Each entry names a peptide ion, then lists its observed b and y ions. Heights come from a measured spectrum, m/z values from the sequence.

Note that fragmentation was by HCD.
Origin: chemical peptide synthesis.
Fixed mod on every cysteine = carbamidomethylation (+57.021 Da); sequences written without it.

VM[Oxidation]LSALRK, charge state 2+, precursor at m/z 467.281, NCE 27
147.113 <3.7> "y(1)"
247.111 <50.5> "b(2)"
287.687 <0.3> "y(5)^2"
303.214 <2.7> "y(2)"
344.229 <5.4> "y(6)^2"
360.195 <7.1> "b(3)"
394.228 <2.4> "b(7)^2"
416.298 <4.7> "y(3)"
417.747 <50.0> "y(7)^2"
447.227 <1.2> "b(4)"
487.335 <10.9> "y(4)"
518.264 <0.5> "b(5)"
574.367 <46.1> "y(5)"
687.451 <100.0> "y(6)"
787.449 <1.9> "b(7)"
834.487 <8.6> "y(7)"

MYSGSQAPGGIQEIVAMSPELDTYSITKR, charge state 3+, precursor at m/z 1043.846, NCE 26
175.119 <5.2> "y(1)"
295.111 <11.5> "b(2)"
382.143 <4.5> "b(3)"
404.262 <3.7> "y(3)"
526.197 <3.2> "b(5)"
604.378 <1.8> "y(5)"
654.255 <6.7> "b(6)"
661.851 <13.4> "y(11)^2"
705.367 <10.9> "y(12)^2"
725.292 <21.4> "b(7)"
767.441 <3.7> "y(6)"
770.887 <5.2> "y(13)^2"
806.406 <7.0> "y(14)^2"
855.940 <3.6> "y(15)^2"
868.489 <8.0> "y(7)"
912.482 <1.8> "y(16)^2"
983.516 <6.9> "y(8)"
1041.033 <3.8> "y(18)^2"
1049.472 <3.2> "b(11)"
1096.600 <3.5> "y(9)"
1097.575 <2.5> "y(19)^2"
1126.086 <2.9> "y(20)^2"
1154.596 <5.4> "y(21)^2"
1203.123 <100.0> "y(22)^2"
1225.642 <2.5> "y(10)"
1238.641 <25.8> "y(23)^2"
1302.671 <7.5> "y(24)^2"
1306.573 <4.8> "b(13)"
1322.695 <29.1> "y(11)"
1346.187 <4.4> "y(25)^2"
1374.697 <5.9> "y(26)^2"
1409.727 <20.5> "y(12)"
1418.213 <9.2> "y(27)^2"
1518.726 <2.3> "b(15)"
1540.768 <8.3> "y(13)"
1611.805 <10.8> "y(14)"
1710.873 <6.8> "y(15)"

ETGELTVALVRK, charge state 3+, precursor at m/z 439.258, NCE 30
147.113 <31.8> "y(1)"
231.098 <10.7> "b(2)"
293.705 <17.6> "y(5)^2"
303.214 <5.3> "y(2)"
343.240 <27.4> "y(6)^2"
393.763 <43.6> "y(7)^2"
402.282 <20.2> "y(3)"
450.305 <80.2> "y(8)^2"
514.827 <16.0> "y(9)^2"
515.366 <35.8> "y(4)"
543.338 <100.0> "y(10)^2"
586.404 <83.9> "y(5)"
593.861 <7.4> "y(11)^2"
685.472 <35.6> "y(6)"
786.520 <24.3> "y(7)"

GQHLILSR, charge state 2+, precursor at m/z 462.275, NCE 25
175.119 <3.6> "y(1)"
186.087 <9.8> "b(2)"
262.151 <4.2> "y(2)"
323.146 <22.1> "b(3)"
369.735 <100.0> "y(6)^2"
375.235 <12.5> "y(3)"
433.764 <1.3> "y(7)^2"
436.230 <16.9> "b(4)"
488.319 <32.6> "y(4)"
549.314 <5.7> "b(5)"
601.403 <35.9> "y(5)"
662.398 <1.6> "b(6)"
738.462 <27.7> "y(6)"
749.430 <1.3> "b(7)"

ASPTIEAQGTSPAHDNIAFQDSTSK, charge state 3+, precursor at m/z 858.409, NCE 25
147.113 <3.5> "y(1)"
159.076 <28.1> "b(2)"
234.145 <7.7> "y(2)"
256.129 <9.7> "b(3)"
335.193 <4.5> "y(3)"
357.177 <18.5> "b(4)"
422.225 <22.4> "y(4)"
470.261 <13.6> "b(5)"
537.251 <9.7> "y(5)"
599.304 <11.7> "b(6)"
665.310 <10.0> "y(6)"
670.341 <8.3> "b(7)"
681.818 <15.9> "y(12)^2"
717.336 <5.7> "y(13)^2"
765.863 <42.1> "y(14)^2"
798.399 <8.4> "b(8)"
809.379 <27.3> "y(15)^2"
812.378 <19.7> "y(7)"
855.421 <3.1> "b(9)"
859.903 <23.7> "y(16)^2"
881.424 <4.7> "b(18)^2"
883.416 <32.4> "y(8)"
888.413 <91.1> "y(17)^2"
952.443 <36.1> "y(18)^2"
956.468 <3.1> "b(10)"
987.961 <82.8> "y(19)^2"
996.500 <4.9> "y(9)"
1052.483 <100.0> "y(20)^2"
1109.025 <49.2> "y(21)^2"
1110.543 <26.9> "y(10)"
1159.548 <29.6> "y(22)^2"
1208.075 <42.4> "y(23)^2"
1225.570 <9.6> "y(11)"
1362.628 <4.6> "y(12)"
1433.666 <2.4> "y(13)"
1530.718 <5.2> "y(14)"

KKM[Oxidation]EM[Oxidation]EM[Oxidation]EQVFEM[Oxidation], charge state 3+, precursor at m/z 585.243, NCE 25
129.102 <21.6> "b(2)^2"
166.053 <100.0> "y(1)"
295.096 <22.6> "y(2)"
442.164 <7.3> "y(3)"
607.249 <16.3> "b(9)^2"
656.783 <58.5> "b(10)^2"
730.317 <43.0> "b(11)^2"
794.838 <52.1> "b(12)^2"

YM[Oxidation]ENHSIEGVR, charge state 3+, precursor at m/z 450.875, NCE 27
175.119 <11.5> "y(1)"
230.629 <0.2> "y(4)^2"
274.187 <1.3> "y(2)"
287.171 <1.5> "y(5)^2"
311.106 <12.8> "b(2)"
330.687 <1.5> "y(6)^2"
331.209 <29.9> "y(3)"
346.129 <18.0> "b(5)^2"
389.645 <18.7> "b(6)^2"
399.217 <18.0> "y(7)^2"
440.149 <2.0> "b(3)"
446.187 <1.8> "b(7)^2"
456.238 <15.4> "y(8)^2"
460.251 <57.6> "y(4)"
510.708 <0.8> "b(8)^2"
520.760 <46.1> "y(9)^2"
554.192 <3.1> "b(4)"
573.336 <32.1> "y(5)"
594.277 <100.0> "y(10)^2"
660.367 <36.2> "y(6)"
691.250 <2.7> "b(5)"
778.282 <3.3> "b(6)"
797.426 <5.2> "y(7)"
891.367 <0.6> "b(7)"
911.469 <1.8> "y(8)"
1040.512 <0.2> "y(9)"
1077.431 <0.5> "b(9)"

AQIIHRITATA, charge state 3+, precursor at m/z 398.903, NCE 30
191.103 <19.8> "y(2)"
200.103 <100.0> "b(2)"
313.187 <33.2> "b(3)"
360.219 <25.1> "b(6)^2"
416.761 <15.0> "b(7)^2"
426.271 <5.0> "b(4)"
467.285 <37.8> "b(8)^2"
502.804 <20.1> "b(9)^2"
553.327 <9.0> "b(10)^2"
632.373 <4.6> "y(6)"
719.431 <6.2> "b(6)"
769.432 <5.2> "y(7)"
882.516 <7.0> "y(8)"